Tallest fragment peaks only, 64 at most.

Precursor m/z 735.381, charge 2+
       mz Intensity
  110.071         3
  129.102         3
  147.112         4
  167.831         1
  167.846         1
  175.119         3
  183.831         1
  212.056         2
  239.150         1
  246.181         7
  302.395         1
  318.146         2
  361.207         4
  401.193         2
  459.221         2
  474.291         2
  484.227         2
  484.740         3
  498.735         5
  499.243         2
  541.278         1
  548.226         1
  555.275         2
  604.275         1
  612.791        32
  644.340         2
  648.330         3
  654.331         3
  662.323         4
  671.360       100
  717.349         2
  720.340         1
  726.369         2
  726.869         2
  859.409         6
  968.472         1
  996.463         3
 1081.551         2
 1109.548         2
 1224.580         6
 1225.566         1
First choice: VRENMTQHLDVK
Posterior probability: 99%
Matched intensity: 42%
From protein: Calcium-transporting ATPase (Atp2b4, E9Q828)
Residues: 1120-1131
Species: Mus musculus
Observed mass: 1468.747 Da
Residues whose order the peaks leave open: V1-Q7
Peaks accounted for:
immonium H	110.071
y1-H2O	129.102
y1	147.112
b2-NH3	239.150
y2	246.181
y3	361.207
y4	474.291
b8^2+	498.735
b8^2+ M+1	499.243
b9^2+	555.275
b10-NH3^2+	604.275
b10^2+	612.791
b11^2+	662.323
prec-H2O^2+	726.369
prec-NH3^2+	726.869
b7	859.409
a8	968.472
b8	996.463
a9	1081.551
b9	1109.548
b10	1224.580
b10 M+1	1225.566

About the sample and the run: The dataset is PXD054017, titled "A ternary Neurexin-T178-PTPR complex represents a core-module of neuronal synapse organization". The study covers Mus musculus and Rattus norvegicus. Cleavage enzyme: trypsin. Fragmented by HCD.